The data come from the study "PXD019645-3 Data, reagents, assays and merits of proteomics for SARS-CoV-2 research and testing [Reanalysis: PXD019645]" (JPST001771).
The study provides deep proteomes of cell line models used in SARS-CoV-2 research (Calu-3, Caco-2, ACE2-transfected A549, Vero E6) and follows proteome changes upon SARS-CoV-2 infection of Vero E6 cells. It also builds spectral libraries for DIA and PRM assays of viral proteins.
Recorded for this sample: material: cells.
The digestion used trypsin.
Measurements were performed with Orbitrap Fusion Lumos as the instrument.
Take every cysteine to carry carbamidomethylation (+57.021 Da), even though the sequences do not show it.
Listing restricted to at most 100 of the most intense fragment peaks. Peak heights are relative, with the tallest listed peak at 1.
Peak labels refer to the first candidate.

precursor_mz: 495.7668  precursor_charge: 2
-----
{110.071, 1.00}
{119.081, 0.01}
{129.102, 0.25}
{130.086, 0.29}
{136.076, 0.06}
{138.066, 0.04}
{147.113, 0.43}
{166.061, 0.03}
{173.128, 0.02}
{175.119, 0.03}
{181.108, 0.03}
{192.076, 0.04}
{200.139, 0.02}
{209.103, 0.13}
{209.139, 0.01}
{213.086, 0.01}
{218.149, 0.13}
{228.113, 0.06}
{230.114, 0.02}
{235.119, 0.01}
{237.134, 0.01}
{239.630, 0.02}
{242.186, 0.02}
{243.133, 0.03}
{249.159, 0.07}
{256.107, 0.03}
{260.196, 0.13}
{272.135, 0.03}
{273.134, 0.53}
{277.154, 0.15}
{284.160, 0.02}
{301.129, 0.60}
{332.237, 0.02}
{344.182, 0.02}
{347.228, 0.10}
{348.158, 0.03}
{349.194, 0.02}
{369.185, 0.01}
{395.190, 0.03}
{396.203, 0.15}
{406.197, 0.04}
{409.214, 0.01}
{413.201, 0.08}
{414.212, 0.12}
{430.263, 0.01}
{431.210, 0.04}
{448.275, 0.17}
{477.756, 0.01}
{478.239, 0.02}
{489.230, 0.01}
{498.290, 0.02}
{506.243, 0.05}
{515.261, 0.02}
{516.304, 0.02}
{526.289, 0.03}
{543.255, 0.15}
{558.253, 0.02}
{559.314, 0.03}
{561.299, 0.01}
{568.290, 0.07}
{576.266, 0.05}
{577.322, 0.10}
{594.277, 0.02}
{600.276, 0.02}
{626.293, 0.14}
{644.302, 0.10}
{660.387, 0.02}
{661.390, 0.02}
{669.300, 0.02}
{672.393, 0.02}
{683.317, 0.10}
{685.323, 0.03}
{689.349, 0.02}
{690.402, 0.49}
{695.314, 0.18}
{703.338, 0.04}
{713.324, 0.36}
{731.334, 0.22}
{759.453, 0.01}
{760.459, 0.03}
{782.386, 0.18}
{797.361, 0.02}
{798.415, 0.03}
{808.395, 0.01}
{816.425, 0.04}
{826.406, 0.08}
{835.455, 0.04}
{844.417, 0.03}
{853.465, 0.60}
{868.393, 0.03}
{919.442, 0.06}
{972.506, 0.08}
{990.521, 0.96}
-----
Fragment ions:
- 147.113: y1+
- 260.196: y2+
- 344.182: b3+
- 431.210: b4+
- 731.334: b6+
- 844.417: b7+
- 129.102: y1-H2O+
- 130.086: y1-NH3+
- 242.186: y2-H2O+
- 213.086: b2-H2O+
- 413.201: b4-H2O+
- 713.324: b6-H2O+
- 826.406: b7-H2O+
- 703.338: a6+
- 816.425: a7+
- 990.521: precursor+
- 414.212: int(HYL)
- 110.071: imm H
- 136.076: imm Y
Candidate peptides:
1. TEISHYLK, tentative